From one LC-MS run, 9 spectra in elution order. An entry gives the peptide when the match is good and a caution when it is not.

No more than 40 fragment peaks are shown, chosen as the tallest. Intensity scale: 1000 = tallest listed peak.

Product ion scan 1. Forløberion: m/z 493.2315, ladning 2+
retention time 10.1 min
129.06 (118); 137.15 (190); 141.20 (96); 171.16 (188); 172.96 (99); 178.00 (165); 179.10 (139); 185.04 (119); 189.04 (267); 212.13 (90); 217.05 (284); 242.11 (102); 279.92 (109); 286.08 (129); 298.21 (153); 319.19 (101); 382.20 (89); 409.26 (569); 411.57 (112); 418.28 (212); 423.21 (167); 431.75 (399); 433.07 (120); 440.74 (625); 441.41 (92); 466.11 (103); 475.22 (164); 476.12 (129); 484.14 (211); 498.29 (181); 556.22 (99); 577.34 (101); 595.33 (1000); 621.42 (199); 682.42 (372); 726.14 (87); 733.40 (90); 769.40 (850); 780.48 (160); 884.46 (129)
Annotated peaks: 185.04 is y1, 189.04 is a2, 217.05 is b2, 286.08 is b3-18, 298.21 is y5(2+), 484.14 is precursor-18(2+), 498.29 is y4, 577.34 is y5-18, 595.33 is y5, 682.42 is y6, 769.40 is y7, 884.46 is y8
Candidate peptides:
#1 TDSSPNQAR[Label:13C(6)15N(4)] (near certain)

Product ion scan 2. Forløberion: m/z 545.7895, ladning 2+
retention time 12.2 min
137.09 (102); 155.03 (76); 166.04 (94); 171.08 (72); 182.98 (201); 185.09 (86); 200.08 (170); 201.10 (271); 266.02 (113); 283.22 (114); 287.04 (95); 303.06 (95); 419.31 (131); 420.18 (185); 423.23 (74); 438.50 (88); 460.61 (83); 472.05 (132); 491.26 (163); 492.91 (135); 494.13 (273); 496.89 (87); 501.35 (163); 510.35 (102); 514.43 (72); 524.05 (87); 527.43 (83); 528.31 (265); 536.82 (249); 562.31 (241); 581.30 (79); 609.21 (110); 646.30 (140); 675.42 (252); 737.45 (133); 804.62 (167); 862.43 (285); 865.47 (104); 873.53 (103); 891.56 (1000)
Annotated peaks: 137.09 is y1-18, 155.03 is y1, 182.98 is b2-17, 200.08 is b2, 283.22 is y2, 287.04 is b3, 420.18 is y3, 491.26 is y4, 510.35 is y9(2+), 536.82 is precursor-18(2+), 562.31 is y5, 675.42 is y6, 891.56 is y8
Candidate peptides:
#1 AQSELAAHQK[Label:13C(6)15N(2)] (near certain)

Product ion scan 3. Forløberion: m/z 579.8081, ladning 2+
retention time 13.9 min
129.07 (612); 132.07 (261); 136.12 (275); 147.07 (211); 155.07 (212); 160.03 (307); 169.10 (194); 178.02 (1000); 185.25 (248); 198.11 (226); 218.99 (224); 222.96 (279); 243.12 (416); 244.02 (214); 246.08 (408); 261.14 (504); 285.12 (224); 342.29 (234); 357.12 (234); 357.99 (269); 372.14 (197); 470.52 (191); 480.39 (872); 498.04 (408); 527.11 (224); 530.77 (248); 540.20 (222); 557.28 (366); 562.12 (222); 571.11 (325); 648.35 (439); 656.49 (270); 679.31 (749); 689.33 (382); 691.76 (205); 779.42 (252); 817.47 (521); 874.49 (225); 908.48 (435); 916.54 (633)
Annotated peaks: 129.07 is y1-18, 147.07 is y1, 243.12 is b2, 261.14 is y2, 342.29 is b3, 571.11 is precursor-18(2+), 689.33 is y6, 817.47 is y7, 916.54 is y8
Candidate peptides:
#1 [Carbamidomethyl]-GQVKEEGINK (likely)

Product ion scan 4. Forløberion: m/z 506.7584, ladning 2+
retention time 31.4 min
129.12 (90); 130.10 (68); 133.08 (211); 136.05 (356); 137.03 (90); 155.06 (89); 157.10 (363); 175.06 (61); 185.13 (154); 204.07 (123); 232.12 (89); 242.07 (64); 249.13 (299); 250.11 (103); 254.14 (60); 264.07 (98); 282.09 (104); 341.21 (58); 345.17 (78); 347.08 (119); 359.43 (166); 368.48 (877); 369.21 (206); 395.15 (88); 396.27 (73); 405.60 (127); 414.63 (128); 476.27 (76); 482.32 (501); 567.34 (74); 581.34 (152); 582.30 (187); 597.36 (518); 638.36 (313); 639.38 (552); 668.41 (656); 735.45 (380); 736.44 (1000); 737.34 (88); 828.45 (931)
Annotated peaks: 157.10 is a2, 185.13 is y1 or b2, 282.09 is y2, 345.17 is b3, 369.21 is y3, 414.63 is y7(2+), 482.32 is y4, 597.36 is y5, 668.41 is y6, 828.45 is y7
Candidate peptides:
#1 ALC[Carbamidomethyl]ADLSPR[Label:13C(6)15N(4)] (near certain)

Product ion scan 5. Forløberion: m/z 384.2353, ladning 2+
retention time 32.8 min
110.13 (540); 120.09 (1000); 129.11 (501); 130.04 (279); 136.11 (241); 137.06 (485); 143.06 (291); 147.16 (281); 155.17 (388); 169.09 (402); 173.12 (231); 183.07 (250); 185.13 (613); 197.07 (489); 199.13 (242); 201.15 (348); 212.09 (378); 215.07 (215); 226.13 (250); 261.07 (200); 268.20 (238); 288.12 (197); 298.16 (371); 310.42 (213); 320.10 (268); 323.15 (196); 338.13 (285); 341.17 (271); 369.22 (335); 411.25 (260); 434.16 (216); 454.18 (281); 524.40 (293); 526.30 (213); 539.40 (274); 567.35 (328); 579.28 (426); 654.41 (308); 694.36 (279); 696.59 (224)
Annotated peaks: 129.11 is b2, 185.13 is y1, 226.13 is b3-18, 298.16 is y2, 411.25 is y3, 524.40 is y4, 696.59 is y6
Candidate peptides:
#1 AGDLLLR[Label:13C(6)15N(4)] (near certain)

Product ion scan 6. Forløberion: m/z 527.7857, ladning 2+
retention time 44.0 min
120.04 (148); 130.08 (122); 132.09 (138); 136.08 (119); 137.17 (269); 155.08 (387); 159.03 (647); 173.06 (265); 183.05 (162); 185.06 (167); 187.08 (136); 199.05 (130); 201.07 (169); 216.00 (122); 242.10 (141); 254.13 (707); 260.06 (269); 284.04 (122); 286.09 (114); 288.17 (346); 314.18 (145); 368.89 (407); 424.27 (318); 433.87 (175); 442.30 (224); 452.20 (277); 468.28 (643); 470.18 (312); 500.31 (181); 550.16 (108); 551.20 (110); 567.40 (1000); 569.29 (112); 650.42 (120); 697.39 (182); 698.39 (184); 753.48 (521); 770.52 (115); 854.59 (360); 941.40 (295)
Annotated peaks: 137.17 is y1-18, 155.08 is y1, 159.03 is imm(W), 173.06 is a2, 183.05 is b2-18, 201.07 is b2, 254.13 is y2, 284.04 is b3-18, 468.28 is y4, 470.18 is b4-18, 567.40 is y5, 569.29 is b5-18, 753.48 is y6, 854.59 is y7
Candidate peptides:
#1 EATWVVDVK[Label:13C(6)15N(2)] (near certain)

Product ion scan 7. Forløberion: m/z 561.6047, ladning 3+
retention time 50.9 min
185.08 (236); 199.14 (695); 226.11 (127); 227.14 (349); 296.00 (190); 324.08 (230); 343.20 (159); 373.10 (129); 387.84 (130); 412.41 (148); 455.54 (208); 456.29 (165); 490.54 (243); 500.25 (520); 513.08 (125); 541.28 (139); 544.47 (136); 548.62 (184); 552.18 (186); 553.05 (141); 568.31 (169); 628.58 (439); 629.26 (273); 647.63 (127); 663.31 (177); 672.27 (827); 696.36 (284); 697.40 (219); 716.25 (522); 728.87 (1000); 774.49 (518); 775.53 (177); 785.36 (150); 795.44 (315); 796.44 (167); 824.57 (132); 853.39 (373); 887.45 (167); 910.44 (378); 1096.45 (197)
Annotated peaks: 185.08 is y1, 199.14 is a2, 227.14 is b2, 455.54 is y8(2+), 500.25 is y4, 548.62 is y9(2+), 628.58 is y10(2+), 629.26 is y5, 663.31 is y11-18(2+), 672.27 is y11(2+), 716.25 is y6, 728.87 is y12(2+), 785.36 is y13(2+), 853.39 is y7, 910.44 is y8, 1096.45 is y9
Candidate peptides:
#1 LLISC[Carbamidomethyl]WGHSEPSMR[Label:13C(6)15N(4)] (near certain)

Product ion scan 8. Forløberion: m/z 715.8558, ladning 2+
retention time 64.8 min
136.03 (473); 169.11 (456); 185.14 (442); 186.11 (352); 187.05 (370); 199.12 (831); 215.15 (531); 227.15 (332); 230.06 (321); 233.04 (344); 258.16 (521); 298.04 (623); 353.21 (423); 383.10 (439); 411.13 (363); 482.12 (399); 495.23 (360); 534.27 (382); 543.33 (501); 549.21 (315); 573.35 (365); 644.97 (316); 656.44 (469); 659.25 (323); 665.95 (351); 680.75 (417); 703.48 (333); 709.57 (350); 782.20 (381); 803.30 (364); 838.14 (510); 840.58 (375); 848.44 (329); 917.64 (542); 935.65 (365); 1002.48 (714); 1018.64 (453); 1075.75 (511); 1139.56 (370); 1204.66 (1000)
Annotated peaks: 169.11 is b2-18, 187.05 is b2, 298.04 is b3-18, 383.10 is y3, 411.13 is b4-18, 482.12 is b5-18, 543.33 is y4, 656.44 is y5, 803.30 is y6, 1002.48 is y8
Candidate peptides:
#1 EGEIAQFLC[Carbamidomethyl]DIK[Label:13C(6)15N(2)] (near certain)

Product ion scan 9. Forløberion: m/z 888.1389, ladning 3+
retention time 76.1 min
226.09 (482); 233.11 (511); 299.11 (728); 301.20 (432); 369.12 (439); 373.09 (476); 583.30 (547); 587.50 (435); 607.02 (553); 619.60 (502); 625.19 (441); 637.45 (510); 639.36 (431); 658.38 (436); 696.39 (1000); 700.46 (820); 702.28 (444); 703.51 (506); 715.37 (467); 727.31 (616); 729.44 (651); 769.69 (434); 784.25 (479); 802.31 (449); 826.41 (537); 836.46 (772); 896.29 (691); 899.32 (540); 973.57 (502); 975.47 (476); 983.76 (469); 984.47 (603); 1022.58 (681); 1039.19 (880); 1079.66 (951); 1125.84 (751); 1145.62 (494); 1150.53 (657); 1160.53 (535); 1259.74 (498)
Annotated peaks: 226.09 is b2-18 or y2-18, 373.09 is b3, 583.30 is b5, 696.39 is b6 or y13(2+), 727.31 is y6, 826.41 is y7, 984.47 is y17(2+), 1022.58 is y9, 1079.66 is y10, 1145.62 is y20(2+), 1150.53 is y11
Candidate peptides:
#1 [Carbamidomethyl]-VSEPLLWELFLQAGPVVNTHMPK (toss-up)

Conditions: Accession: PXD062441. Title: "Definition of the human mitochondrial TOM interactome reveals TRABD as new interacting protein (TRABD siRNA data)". The sample was sourced from Homo sapiens. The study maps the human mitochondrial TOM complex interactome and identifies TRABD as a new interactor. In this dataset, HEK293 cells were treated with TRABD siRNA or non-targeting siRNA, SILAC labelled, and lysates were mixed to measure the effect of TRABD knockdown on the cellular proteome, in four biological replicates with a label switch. Recorded for this sample: strain: HEK293 Flp-In T-REx; material: whole cell lysate; medium: SILAC DMEM high glucose with 10% dialyzed FBS; time: 72 h after siRNA transfection; silac mix: TRABD siRNA versus non-targeting siRNA. Digestion of the proteins employed trypsin. Data were collected with HCD fragmentation on Orbitrap Ascend. Fragment m/z values are accurate only to about 0.5.